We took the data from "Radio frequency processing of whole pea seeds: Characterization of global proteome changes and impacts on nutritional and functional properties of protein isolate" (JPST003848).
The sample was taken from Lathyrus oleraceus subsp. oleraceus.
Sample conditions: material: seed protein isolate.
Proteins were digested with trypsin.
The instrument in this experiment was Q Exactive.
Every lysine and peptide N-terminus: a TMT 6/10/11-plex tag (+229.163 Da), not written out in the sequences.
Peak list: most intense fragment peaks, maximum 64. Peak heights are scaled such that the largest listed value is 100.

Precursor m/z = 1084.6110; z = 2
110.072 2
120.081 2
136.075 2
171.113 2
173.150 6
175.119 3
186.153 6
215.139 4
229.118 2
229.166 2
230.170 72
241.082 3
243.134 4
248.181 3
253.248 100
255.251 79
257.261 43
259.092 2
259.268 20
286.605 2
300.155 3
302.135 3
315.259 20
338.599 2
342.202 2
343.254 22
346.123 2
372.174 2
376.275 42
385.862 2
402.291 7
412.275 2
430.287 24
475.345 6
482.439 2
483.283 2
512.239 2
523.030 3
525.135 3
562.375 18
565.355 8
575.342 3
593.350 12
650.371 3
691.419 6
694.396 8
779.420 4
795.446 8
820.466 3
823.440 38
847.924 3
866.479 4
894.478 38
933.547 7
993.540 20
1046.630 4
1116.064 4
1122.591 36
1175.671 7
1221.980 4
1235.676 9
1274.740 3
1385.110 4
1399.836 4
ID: LSYTEAVEILEESVK
Reliability: almost certain
Also possible: none in contention
Elemental formula: C92[13C]8H164N18[15N]2O32
Calculated mass: 2167.2030 Da
Mass error: +2.1 ppm
Explained intensity: 60%
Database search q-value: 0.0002
Protein: asparagine--tRNA ligase (KIW84_070547, A0A9D4VGH7)
Species: Pisum sativum
Measured neutral mass: 2167.207 Da
Residues whose order the peaks leave open: none
Peak labels:
110.072 2 ?
120.081 2 ?
136.075 2 imm Y
171.113 2 internal AV
173.150 6 ?
175.119 3 ?
186.153 6 ?
215.139 4 internal EI-CO
229.118 2 internal VE
229.166 2 ?
230.170 72 intact tag
241.082 3 internal EE-H2O
243.134 4 internal EI
248.181 3 ?
253.248 100 ?
255.251 79 ?
257.261 43 ?
259.092 2 internal EE
259.268 20 ?
286.605 2 ?
300.155 3 internal EAV
302.135 3 internal TEA
315.259 20 a1
338.599 2 ?
342.202 2 internal VEI
343.254 22 b1
346.123 2 internal EES
372.174 2 internal LEE
376.275 42 y1
385.862 2 ?
402.291 7 a2
412.275 2 b2-H2O
430.287 24 b2
475.345 6 y2
482.439 2 ?
483.283 2 ?
512.239 2 ?
523.030 3 ?
525.135 3 ?
562.375 18 y3
565.355 8 a3
575.342 3 b3-H2O
593.350 12 b3
650.371 3 ?
691.419 6 y4
694.396 8 b4
779.420 4 ?
795.446 8 a5
820.466 3 y5
823.440 38 b5
847.924 3 ?
866.479 4 a6
894.478 38 b6
933.547 7 y6
993.540 20 b7
1046.630 4 y7
1116.064 4 ?
1122.591 36 b8
1175.671 7 y8
1221.980 4 ?
1235.676 9 b9
1274.740 3 y9
1385.110 4 ?
1399.836 4 ?